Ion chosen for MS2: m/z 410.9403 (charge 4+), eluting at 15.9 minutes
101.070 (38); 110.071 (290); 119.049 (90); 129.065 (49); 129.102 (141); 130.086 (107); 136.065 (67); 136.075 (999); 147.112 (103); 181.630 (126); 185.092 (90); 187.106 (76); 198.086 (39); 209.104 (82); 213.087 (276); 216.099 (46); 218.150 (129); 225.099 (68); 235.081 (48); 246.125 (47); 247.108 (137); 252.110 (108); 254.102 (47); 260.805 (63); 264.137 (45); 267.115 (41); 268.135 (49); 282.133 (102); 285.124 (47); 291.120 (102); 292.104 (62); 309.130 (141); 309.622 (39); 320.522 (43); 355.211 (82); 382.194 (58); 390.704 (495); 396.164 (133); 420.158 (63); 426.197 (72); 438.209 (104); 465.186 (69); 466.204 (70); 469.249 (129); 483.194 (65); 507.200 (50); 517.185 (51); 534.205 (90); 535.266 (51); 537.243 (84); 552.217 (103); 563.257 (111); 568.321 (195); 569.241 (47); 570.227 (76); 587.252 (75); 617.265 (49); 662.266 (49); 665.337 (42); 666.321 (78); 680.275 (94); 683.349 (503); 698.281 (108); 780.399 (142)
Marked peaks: 147.112 y1; 218.150 y2; 355.211 y3; 469.249 y4; 568.321 y5; 683.349 y6; 780.399 y7; 390.704 y7²⁺; 260.805 y7³⁺; 309.130 b3; 396.164 b4; 483.194 b5; 570.227 b6; 698.281 b7; 129.102 y1-H2O; 130.086 y1-NH3; 665.337 y6-H2O; 666.321 y6-NH3; 382.194 y7-NH3²⁺; 291.120 b3-H2O; 292.104 b3-NH3; 465.186 b5-H2O; 552.217 b6-H2O; 680.275 b7-H2O; 185.092 int(PD-CO); 198.086 int(SQ-H2O); 209.104 int(HA); 213.087 int(PD); 216.099 int(SQ); 225.099 int(HS); 252.110 int(NH); 426.197 int(PDVN); 466.204 int(DVNH); 563.257 int(PDVNH); 101.070 imm(Q); 110.071 imm(H); 136.075 imm(Y)
Call: GNHSSSQYPDVNHAK - firm
Chemical formula: C68H101N23O25 | Error: -1.1 ppm | Intensity explained: 76% | Bonds covered: 12 of 14 | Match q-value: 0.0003 | Observed mass: 1639.732 Da

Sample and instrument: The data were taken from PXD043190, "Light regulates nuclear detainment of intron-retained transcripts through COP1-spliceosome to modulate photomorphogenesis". Species sampled: Arabidopsis thaliana. The sample: genotype: DCS2 overexpression (YFP tag); treatment: immunoprecipitation bait DCS2 (YFP tag). Digestion enzyme: trypsin. Setup: Orbitrap Fusion, HCD.